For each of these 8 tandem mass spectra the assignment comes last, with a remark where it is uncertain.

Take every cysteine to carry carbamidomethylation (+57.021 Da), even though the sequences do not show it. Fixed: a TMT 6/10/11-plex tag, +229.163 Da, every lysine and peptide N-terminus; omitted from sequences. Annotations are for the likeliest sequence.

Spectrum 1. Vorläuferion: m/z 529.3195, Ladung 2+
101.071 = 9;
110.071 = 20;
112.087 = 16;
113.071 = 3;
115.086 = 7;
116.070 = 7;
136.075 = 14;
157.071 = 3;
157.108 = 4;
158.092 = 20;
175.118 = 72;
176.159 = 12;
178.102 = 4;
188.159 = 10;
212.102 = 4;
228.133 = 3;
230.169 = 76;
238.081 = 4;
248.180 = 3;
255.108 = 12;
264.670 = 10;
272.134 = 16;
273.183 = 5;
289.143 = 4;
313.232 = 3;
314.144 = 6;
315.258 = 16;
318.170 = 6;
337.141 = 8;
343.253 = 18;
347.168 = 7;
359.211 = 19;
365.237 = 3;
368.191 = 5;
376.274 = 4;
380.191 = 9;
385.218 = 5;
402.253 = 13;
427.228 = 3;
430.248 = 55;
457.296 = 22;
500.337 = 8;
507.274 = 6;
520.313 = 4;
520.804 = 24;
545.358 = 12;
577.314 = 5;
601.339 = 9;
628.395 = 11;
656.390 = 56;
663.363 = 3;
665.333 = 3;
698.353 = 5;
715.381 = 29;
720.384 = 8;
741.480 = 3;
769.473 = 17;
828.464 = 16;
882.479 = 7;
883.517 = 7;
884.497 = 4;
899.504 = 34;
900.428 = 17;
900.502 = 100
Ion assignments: tag ion (230.169); y1 (175.118); b4 (656.390); y6 (715.381); prec-NH3^2+ (520.804); b2 (457.296); y1-NH3 (158.092); b1 (343.253); b5 (769.473); y2-NH3 (272.134); immonium R-NH3 (112.087); a1 (315.258); a4 (628.395); y5 (601.339); immonium Q (101.071); a3 (500.337); b6 (883.517); internal NAQ (314.144); y3-NH3 (385.218); y6-NH3 (698.353); y1-H2O (157.108); prec-H2O^2+ (520.313); a5 (741.480); internal NAQL (427.228)
Top hit: INAQLNR (fair, 65%)

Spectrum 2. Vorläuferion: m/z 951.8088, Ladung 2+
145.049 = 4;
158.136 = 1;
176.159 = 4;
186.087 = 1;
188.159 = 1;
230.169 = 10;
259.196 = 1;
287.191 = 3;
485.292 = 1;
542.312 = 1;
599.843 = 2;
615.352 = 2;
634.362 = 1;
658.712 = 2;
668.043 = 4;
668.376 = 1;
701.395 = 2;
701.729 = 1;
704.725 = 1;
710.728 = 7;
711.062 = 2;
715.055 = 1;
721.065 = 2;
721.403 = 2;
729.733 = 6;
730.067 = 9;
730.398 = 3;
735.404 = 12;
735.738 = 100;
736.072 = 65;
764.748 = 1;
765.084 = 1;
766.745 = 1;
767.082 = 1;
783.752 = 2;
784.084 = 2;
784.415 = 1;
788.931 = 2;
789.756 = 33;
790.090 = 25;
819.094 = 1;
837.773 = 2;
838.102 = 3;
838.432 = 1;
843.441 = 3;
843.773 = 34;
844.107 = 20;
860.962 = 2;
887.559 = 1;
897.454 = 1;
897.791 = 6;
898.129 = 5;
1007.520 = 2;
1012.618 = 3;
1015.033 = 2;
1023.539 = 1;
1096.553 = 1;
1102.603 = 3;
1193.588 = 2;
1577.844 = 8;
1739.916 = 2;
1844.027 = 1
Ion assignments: nothing assigned
Top hit: no peptide assigned

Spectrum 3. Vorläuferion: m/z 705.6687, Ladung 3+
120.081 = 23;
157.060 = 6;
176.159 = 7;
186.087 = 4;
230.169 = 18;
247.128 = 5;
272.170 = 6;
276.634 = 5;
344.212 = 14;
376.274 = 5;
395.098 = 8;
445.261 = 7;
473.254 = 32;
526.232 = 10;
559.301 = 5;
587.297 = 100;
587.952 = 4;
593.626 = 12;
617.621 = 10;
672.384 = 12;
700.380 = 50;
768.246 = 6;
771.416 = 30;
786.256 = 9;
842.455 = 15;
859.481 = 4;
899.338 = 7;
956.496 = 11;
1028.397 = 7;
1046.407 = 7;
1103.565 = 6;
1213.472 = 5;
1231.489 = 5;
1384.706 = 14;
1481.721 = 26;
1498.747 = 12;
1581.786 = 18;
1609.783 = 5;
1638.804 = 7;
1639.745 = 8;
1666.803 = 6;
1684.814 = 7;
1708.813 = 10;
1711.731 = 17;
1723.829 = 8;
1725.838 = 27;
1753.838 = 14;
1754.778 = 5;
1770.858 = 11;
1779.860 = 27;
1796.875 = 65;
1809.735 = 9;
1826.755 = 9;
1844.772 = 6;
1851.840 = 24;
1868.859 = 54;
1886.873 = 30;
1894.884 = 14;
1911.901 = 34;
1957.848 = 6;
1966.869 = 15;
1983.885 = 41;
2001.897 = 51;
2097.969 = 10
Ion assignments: nothing assigned
Top hit: no confident match

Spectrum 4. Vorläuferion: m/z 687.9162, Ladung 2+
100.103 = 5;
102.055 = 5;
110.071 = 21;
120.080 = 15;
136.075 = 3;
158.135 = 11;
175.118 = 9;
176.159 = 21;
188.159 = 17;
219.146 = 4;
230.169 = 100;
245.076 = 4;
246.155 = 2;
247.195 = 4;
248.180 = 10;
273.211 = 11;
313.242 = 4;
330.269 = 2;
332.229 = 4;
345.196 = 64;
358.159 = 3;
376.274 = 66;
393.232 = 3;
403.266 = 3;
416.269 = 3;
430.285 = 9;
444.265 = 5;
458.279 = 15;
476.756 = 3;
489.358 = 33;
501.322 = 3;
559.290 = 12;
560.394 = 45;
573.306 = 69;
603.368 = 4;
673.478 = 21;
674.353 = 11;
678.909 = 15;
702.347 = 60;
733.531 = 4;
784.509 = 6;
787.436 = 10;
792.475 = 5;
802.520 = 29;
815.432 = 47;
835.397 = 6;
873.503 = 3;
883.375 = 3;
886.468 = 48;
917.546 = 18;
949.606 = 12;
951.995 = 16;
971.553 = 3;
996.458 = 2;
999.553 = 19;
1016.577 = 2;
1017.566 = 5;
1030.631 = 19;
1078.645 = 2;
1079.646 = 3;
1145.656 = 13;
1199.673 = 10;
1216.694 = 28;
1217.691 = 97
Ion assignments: tag ion (230.169); b3 (573.306); y1 (376.274); b1 (345.196); b4 (702.347); b6 (886.468); b5 (815.432); y3 (560.394); y2 (489.358); y5 (802.520); y4 (673.478); b7 (999.553); y7 (1030.631); y6 (917.546); prec-H2O^2+ (678.909); b2 (458.279); a4 (674.353); a5 (787.436); a2 (430.285); y5-H2O (784.509); immonium E (102.055); internal DE (245.076); internal LDE (358.159); a7 (971.553)
Top hit: DLDEIALK (firm, 98%)

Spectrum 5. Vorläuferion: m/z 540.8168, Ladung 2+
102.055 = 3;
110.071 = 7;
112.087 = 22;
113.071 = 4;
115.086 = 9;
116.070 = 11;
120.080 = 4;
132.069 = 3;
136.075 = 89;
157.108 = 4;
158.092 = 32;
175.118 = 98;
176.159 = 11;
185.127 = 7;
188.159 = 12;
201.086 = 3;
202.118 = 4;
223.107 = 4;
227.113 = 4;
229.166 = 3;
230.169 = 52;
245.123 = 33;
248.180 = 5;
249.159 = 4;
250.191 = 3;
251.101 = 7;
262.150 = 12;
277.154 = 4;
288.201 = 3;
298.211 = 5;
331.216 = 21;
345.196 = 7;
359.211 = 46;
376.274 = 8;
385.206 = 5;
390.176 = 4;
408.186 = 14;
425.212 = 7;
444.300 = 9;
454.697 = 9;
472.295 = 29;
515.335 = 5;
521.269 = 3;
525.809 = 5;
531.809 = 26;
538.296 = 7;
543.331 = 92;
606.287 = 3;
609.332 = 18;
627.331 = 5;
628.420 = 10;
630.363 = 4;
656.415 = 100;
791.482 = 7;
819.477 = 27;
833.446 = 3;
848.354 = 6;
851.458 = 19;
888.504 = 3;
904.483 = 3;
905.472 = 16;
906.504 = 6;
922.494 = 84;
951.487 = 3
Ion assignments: b4 (656.415); y1 (175.118); b3 (543.331); immonium Y (136.075); tag ion (230.169); b1 (359.211); y2-NH3 (245.123); y1-NH3 (158.092); b2 (472.295); b5 (819.477); prec-H2O^2+ (531.809); immonium R-NH3 (112.087); a1 (331.216); y5 (609.332); y3-NH3 (408.186); y2 (262.150); a4 (628.420); a2 (444.300); y3 (425.212); a5 (791.482); y4 (538.296); internal IA (185.127); internal YS (251.101); b6 (906.504); internal IAL (298.211); a3 (515.335); internal YS-CO (223.107); internal LY-CO (249.159); y1-H2O (157.108); internal LY (277.154); y4-NH3 (521.269); immonium E (102.055); b6-H2O (888.504)
Top hit: EIALYSR (good, 95%)

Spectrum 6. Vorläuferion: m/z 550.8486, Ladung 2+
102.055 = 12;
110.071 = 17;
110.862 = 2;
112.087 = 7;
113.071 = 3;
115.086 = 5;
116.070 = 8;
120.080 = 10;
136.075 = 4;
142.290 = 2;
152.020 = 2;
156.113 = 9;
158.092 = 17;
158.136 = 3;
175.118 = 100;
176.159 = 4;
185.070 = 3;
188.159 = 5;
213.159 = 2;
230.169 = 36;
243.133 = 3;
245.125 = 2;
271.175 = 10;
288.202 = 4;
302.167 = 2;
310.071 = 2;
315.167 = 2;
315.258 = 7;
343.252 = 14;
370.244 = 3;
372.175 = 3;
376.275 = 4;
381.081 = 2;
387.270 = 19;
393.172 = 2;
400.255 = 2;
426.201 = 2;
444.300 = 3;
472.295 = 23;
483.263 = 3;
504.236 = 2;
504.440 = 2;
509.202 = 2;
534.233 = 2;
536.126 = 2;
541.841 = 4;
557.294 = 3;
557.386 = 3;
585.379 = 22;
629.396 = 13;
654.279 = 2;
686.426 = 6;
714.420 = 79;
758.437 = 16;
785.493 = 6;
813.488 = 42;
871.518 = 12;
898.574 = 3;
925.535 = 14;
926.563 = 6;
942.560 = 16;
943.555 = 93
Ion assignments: y1 (175.118); b4 (714.420); b5 (813.488); tag ion (230.169); b2 (472.295); b3 (585.379); y3 (387.270); y1-NH3 (158.092); y6 (758.437); b1 (343.252); y5 (629.396); immonium E (102.055); y2-NH3 (271.175); a1 (315.258); immonium R-NH3 (112.087); a4 (686.426); a5 (785.493); prec-H2O^2+ (541.841); y2 (288.202); internal EIE (372.175); internal EI (243.133); a2 (444.300); y3-NH3 (370.244); a3 (557.386); internal VL (213.159)
Top hit: LEIEVLR (good, 90%)

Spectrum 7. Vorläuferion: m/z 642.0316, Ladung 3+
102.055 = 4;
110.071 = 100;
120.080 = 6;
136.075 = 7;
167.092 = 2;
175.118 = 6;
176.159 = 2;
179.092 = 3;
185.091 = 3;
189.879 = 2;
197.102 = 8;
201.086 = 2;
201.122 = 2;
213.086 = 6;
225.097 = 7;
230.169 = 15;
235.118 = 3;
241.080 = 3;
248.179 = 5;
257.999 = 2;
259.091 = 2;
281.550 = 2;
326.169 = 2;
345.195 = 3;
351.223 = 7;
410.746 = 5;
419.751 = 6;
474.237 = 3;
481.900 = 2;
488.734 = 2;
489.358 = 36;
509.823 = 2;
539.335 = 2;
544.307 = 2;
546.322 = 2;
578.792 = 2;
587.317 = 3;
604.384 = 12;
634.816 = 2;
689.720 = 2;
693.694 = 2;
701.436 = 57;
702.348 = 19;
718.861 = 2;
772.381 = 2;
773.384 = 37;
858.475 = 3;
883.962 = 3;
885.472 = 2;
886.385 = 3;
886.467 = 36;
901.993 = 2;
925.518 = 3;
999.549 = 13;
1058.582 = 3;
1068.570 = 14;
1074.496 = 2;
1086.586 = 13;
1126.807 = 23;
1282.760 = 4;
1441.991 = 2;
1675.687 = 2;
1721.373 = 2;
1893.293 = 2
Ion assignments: immonium H (110.071); y4 (701.436); b5 (773.384); y2 (489.358); b6 (886.467); b4 (702.348); tag ion (230.169); b8-H2O (1068.570); b8 (1086.586); b7 (999.549); y3 (604.384); internal SH-CO (197.102); y4^2+ (351.223); internal SH (225.097); internal PD (213.086); y5^2+ (419.751); y5-H2O^2+ (410.746); immonium E (102.055); internal PD-CO (185.091); y6 (925.518); b3 (587.317); a8 (1058.582); b2 (474.237); a6 (858.475); internal HP (235.118); b1 (345.195); internal PDI (326.169); internal LS (201.122)
Top hit: DELDALLSHPDIK (firm, 99%)

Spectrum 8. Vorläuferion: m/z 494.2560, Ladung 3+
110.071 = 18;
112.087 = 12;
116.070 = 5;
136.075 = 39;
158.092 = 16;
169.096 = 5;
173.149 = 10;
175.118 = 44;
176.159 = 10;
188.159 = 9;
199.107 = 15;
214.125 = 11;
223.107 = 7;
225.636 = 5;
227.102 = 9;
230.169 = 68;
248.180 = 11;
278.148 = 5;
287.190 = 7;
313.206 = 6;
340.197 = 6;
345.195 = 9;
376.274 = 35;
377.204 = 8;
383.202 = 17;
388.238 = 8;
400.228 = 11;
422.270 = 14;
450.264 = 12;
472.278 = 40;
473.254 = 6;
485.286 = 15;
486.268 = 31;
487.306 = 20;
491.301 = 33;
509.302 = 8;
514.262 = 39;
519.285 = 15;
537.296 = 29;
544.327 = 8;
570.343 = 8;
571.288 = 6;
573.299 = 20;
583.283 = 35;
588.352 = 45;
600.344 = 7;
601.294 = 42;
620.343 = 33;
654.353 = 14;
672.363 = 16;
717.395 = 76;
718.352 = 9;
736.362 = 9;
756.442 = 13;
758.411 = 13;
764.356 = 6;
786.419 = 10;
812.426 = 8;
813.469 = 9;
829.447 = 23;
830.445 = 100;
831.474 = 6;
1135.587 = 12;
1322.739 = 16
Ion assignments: y4 (717.395); tag ion (230.169); b3 (601.294); immonium Y (136.075); b2 (514.262); b3-H2O (583.283); y1 (376.274); y3 (620.343); y2 (491.301); a2 (486.268); b3-CH4SO (537.296); a3 (573.299); immonium H (110.071); b2-CH4SO (450.264); a4 (736.362); b1 (377.204); b4 (764.356)
Top hit: M(+15.99)HSYPEDK (good, 95%)

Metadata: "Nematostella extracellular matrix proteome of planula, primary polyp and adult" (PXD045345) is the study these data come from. Sample origin: Nematostella vectensis. The digesting enzyme was trypsin. Data acquired on Q Exactive.